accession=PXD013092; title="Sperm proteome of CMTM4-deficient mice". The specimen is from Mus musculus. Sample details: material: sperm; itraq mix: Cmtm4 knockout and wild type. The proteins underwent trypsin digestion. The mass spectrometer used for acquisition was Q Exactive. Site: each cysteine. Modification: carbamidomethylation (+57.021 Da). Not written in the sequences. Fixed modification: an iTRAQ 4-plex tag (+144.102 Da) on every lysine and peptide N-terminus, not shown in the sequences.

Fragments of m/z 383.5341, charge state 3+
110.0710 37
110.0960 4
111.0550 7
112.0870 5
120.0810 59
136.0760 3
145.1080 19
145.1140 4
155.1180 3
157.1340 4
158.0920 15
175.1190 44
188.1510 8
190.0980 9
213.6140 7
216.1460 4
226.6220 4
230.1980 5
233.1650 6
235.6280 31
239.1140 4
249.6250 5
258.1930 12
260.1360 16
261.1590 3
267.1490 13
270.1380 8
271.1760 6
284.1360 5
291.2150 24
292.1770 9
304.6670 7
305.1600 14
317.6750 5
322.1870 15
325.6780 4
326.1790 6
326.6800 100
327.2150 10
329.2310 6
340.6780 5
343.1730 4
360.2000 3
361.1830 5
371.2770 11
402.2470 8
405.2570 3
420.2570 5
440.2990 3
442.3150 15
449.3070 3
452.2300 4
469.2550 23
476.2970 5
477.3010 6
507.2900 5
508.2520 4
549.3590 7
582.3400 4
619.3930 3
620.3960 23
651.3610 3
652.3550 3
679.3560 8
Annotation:
  120.0810 F immonium
  175.1190 y1
  110.0710 H immonium
  469.2550 y3
  145.1080 whole tag
  260.1360 b1
  158.0920 y1-NH3
  322.1870 y2
  305.1600 y2-NH3
  361.1830 b2
  340.6780 b5++
  249.6250 b3++
  112.0870 R-NH3 immonium
  284.1360 b4++
  343.1730 b2-H2O
  452.2300 y3-NH3
  582.3400 y4
  651.3610 y5
Best match: DTHS[Dehydrated]LFFR
ID confidence: 0.85
Next best: something unlisted, probability 0.15
Chemical formula: C51[13C]3H77N14[15N]O13
Precursor error: -8.0 ppm
Intensity explained: 39%
Protein match: Dolichyl-diphosphooligosaccharide--protein glycosyltransferase 48 kDa subunit (Ddost, O54734)
Taxon: Mus musculus
Measured neutral mass: 1147.580 Da
Residues whose order the peaks leave open: none